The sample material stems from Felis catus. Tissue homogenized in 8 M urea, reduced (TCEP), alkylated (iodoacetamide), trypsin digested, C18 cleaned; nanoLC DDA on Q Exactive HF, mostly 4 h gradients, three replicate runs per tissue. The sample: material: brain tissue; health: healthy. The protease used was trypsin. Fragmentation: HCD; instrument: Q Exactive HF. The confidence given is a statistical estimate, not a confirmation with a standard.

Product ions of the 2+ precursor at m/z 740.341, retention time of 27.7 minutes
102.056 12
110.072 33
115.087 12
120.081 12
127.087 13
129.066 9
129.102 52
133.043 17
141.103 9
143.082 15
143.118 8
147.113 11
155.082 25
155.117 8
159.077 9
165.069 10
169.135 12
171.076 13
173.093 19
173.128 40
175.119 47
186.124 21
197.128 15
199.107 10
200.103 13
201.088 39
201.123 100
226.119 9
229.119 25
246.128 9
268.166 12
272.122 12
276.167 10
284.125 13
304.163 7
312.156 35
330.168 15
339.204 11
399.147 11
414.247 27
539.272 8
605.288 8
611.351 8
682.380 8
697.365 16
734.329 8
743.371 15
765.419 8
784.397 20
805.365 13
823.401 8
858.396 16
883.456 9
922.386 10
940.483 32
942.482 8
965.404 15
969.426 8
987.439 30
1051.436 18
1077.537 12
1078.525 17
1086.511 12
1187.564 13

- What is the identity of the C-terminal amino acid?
  Arginine (R).

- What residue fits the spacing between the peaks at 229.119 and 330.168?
  The observed gap, 101.049, agrees with the residue mass of threonine (T), 101.048.

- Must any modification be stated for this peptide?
  Affirmative: oxidation on M7.

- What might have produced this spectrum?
  DITVEDM[Oxidation]NELER
P(correct): 0.99

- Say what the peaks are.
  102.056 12 immonium E
110.072 33 unassigned
115.087 12 unassigned
120.081 12 unassigned
127.087 13 unassigned
129.066 9 unassigned
129.102 52 unassigned
133.043 17 unassigned
141.103 9 unassigned
143.082 15 unassigned
143.118 8 unassigned
147.113 11 unassigned
155.082 25 unassigned
155.117 8 unassigned
159.077 9 unassigned
165.069 10 unassigned
169.135 12 unassigned
171.076 13 unassigned
173.093 19 unassigned
173.128 40 unassigned
175.119 47 y1
186.124 21 unassigned
197.128 15 unassigned
199.107 10 unassigned
200.103 13 unassigned
201.088 39 unassigned
201.123 100 a2
226.119 9 unassigned
229.119 25 b2
246.128 9 unassigned
268.166 12 unassigned
272.122 12 unassigned
276.167 10 unassigned
284.125 13 unassigned
304.163 7 y2
312.156 35 b3-H2O
330.168 15 b3
339.204 11 unassigned
399.147 11 unassigned
414.247 27 unassigned
539.272 8 unassigned
605.288 8 unassigned
611.351 8 unassigned
682.380 8 unassigned
697.365 16 unassigned
734.329 8 unassigned
743.371 15 y6-CH4SO
765.419 8 unassigned
784.397 20 unassigned
805.365 13 unassigned
823.401 8 unassigned
858.396 16 y7-CH4SO
883.456 9 unassigned
922.386 10 y7
940.483 32 unassigned
942.482 8 unassigned
965.404 15 unassigned
969.426 8 unassigned
987.439 30 y8-CH4SO
1051.436 18 y8
1077.537 12 unassigned
1078.525 17 unassigned
1086.511 12 y9-CH4SO
1187.564 13 unassigned